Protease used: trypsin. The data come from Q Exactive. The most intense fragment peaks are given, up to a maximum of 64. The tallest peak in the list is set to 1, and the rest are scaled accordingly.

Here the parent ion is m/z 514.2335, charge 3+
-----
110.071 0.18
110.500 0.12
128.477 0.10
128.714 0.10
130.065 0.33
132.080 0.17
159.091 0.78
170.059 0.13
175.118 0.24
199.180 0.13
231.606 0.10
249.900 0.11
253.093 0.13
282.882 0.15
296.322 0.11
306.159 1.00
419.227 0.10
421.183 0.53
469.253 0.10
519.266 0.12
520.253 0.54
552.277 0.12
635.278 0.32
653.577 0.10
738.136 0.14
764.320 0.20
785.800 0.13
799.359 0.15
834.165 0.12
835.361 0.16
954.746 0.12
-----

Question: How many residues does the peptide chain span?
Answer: 13 amino acid residues.

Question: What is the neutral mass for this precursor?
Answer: Multiplying (m/z − 1.00728) by 3 gives a neutral mass of 1539.679 Da.

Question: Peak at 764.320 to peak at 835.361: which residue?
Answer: The peaks are 71.041 apart, matching alanine (A) with residue mass 71.037.

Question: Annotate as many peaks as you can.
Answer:
110.071	imm(H)
159.091	imm(W)
175.118	y1
253.093	internal HD
306.159	b3
421.183	b4
520.253	b5
635.278	y5
764.320	y6
835.361	y7

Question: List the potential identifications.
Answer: PAHDVWAEDVDMR (confidence 99%)